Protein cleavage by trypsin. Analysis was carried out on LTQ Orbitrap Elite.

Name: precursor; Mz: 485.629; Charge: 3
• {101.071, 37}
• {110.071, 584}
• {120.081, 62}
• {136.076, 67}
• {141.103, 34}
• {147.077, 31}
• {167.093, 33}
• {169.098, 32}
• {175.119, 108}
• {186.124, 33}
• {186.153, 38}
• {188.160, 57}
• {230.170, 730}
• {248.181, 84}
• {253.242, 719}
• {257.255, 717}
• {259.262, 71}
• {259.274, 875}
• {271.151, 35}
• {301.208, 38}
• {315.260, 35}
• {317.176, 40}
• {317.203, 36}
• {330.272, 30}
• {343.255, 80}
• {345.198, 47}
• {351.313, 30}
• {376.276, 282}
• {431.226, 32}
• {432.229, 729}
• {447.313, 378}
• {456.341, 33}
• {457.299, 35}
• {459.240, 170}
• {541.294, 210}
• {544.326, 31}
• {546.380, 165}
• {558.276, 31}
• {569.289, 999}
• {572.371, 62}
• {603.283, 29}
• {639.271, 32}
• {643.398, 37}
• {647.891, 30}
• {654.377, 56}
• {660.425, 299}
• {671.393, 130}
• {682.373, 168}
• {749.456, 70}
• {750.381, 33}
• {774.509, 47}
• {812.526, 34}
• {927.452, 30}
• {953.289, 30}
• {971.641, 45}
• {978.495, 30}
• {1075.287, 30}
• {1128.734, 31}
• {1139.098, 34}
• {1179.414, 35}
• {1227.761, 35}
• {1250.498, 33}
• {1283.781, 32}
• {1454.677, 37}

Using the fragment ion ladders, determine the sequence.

The precursor is at m/z 485.629, its charge is 3+, and its neutral mass is 1453.865 Da.

Beginning at water plus a proton (19.018), read the y ions from the C-terminus:
y1 376.276: +357.258 = K(+229.16)
y2 447.313: +71.037 = A
y3 546.380: +99.067 = V
y4 660.425: +114.045 = N
What is left from the last y ion to MH+: 794.45 = a gap, not read here

We read the b series from the N-terminus, starting from a proton (1.007):
b1 317.203: +316.196 = S with the terminal +229.16
b2 432.229: +115.026 = D
b3 569.289: +137.060 = H
b4 682.373: +113.084 = L/I

b 682.373 plus y 660.425 differs from the neutral mass plus two protons by 113.08 = L/I

Match = (+229.16)-SDHLINVAK(+229.16), mass (calc.) = 1453.866 Da. The ladders do not distinguish L from I.

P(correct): 0.99
Fragment ions: immonium H at 110.071, cleaved tag at 230.170, b1 at 317.203, y1 at 376.276, b2 at 432.229, y2 at 447.313, a3 at 541.294, y3 at 546.380, b3 at 569.289, y4-NH3 at 643.398, a4 at 654.377, y4 at 660.425, b4 at 682.373